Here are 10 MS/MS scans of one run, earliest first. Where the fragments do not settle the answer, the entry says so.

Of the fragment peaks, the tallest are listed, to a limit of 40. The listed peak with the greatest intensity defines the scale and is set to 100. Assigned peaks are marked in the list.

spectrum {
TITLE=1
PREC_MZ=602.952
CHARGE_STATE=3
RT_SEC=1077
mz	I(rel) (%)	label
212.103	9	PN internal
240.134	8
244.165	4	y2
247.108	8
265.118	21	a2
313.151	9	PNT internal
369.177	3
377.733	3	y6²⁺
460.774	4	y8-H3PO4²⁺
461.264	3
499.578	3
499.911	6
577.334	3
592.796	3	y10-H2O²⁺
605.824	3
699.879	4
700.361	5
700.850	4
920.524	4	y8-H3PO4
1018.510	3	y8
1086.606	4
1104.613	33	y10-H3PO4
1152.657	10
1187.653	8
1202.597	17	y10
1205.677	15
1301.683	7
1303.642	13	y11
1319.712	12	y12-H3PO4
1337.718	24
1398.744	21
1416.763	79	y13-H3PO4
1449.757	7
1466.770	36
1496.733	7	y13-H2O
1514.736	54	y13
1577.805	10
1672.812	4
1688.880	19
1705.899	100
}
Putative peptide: EYPNTPSPS[+79.9663]PERKPK (very strong, 98%)
Bond coverage: 6 of 14

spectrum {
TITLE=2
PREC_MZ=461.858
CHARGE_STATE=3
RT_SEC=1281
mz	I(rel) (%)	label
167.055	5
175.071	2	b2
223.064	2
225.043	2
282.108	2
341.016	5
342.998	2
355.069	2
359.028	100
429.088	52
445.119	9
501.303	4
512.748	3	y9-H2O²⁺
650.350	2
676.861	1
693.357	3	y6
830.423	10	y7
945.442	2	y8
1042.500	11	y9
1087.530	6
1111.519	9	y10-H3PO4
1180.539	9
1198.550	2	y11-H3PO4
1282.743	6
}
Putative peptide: SSS[+79.9663]PDHSC[+57.0215]VSLK (strong, 95%)
Bond coverage: 5 of 11; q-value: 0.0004

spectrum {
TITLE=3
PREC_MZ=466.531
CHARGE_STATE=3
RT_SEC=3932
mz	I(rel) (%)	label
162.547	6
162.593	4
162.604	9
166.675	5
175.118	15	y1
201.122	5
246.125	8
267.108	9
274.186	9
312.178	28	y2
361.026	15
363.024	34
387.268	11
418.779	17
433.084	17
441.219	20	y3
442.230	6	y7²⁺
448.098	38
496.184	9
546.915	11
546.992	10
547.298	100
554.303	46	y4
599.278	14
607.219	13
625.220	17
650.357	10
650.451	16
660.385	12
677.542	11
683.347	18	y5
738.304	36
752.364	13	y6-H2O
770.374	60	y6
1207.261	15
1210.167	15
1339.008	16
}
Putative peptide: MS[+79.9663]TDLSELEHR (moderate, 75%); else MST[+79.9663]DLSELEHR (very weak, 25%)
Same sequence; the site is what is uncertain.

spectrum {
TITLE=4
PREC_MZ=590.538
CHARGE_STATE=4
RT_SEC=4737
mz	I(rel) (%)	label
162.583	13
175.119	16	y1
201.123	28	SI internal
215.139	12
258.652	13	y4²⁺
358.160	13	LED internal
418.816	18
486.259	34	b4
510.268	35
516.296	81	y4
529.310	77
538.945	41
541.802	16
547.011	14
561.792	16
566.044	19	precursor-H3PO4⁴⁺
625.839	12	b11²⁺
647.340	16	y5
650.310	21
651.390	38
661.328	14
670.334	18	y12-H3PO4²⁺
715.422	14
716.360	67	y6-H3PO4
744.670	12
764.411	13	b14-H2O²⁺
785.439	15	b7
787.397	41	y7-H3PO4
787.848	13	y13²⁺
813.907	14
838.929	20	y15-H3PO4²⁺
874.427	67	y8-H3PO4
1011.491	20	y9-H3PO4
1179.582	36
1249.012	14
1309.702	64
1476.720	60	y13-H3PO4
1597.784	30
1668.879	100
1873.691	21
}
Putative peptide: KLEDVSIHSIQHSAS[+79.9663]MPLMR (very strong, 99%)
Bond coverage: 6 of 19; Source protein: Tumor protein D52-like isoform X2 (LOC113091845, A0A6P6NXB1)

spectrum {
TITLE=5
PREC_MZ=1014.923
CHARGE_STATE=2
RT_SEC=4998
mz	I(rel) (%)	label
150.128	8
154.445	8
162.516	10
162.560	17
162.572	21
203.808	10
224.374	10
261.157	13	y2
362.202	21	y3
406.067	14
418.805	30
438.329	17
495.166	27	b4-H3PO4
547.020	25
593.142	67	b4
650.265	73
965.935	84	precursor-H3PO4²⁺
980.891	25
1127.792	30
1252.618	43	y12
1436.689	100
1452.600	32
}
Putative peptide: [+42.0106]-MDHS[+79.9663]PSTSSLMASNVTNK (weak, 60%)

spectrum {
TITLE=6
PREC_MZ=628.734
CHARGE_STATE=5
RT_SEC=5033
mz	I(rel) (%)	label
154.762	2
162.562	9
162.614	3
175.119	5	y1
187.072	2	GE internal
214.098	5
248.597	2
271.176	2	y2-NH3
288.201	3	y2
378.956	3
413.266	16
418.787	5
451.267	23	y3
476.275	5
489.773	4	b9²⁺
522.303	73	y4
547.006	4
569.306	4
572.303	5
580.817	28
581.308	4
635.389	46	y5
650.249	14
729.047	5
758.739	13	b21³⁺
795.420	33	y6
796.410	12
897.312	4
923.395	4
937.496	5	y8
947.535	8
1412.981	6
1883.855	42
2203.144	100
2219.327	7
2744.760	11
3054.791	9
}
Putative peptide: NSKPVHTTILNPHVHLIGEDAAC[+57.0215]IAYIR (strong, 90%)
Bond coverage: 9 of 27; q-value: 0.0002

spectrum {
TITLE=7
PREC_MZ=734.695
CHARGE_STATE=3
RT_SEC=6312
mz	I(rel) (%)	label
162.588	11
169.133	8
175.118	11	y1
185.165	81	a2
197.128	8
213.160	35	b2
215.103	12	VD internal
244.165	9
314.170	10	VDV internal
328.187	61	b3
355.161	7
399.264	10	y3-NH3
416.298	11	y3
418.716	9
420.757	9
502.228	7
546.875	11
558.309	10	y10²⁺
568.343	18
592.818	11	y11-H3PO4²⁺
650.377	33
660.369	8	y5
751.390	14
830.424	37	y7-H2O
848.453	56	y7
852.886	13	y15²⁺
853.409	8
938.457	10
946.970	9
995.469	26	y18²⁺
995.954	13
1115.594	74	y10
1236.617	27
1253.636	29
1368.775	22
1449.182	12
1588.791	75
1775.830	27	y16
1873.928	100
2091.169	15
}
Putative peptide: IVDVASFTSS[+79.9663]PGLSTEDLKR (strong, 95%)
Bond coverage: 9 of 19

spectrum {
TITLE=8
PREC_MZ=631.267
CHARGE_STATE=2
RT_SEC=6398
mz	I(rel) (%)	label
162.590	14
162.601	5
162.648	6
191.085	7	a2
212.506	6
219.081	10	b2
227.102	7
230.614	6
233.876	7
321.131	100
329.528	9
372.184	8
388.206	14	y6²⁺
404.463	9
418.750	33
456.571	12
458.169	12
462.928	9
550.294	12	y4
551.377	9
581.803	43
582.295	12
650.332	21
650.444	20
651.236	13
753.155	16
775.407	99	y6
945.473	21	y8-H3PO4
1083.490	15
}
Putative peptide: SMST[+79.9663]PQDLFR (weak, 55%); else SMS[+79.9663]TPQDLFR (very weak, 35%)
Same sequence; the site is what is uncertain.

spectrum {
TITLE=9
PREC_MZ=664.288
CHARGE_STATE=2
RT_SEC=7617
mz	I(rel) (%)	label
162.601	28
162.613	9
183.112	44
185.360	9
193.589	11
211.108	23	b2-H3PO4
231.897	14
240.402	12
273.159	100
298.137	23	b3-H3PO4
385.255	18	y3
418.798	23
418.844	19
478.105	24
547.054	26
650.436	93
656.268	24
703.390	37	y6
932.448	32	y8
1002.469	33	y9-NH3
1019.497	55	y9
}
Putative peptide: [+42.0106]-S[+79.9663]VSNDFGNPLR (strong, 90%)
Bond coverage: 4 of 10; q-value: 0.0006; Source protein: Ras-related protein Rab-6B (rab6ba, A0A6P6PGL2)

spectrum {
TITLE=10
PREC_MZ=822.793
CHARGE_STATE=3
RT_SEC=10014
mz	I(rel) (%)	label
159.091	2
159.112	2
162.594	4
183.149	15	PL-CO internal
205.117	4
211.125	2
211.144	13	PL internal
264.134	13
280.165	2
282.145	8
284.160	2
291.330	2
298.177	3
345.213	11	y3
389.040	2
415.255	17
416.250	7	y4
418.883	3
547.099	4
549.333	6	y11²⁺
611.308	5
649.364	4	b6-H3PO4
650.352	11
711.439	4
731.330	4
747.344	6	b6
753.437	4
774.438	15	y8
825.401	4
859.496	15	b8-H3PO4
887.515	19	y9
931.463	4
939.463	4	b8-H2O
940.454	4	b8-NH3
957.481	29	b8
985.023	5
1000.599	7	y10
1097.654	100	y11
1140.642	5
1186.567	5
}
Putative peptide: QLQS[+79.9663]PLPLPTTLPLLSASIAPTK (strong, 90%)
Bond coverage: 8 of 22; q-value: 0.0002

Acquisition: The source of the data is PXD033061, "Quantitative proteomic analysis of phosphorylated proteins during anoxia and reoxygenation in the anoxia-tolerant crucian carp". The sample originates from Carassius carassius. The proteins underwent trypsin digestion. Instrument used: Q Exactive.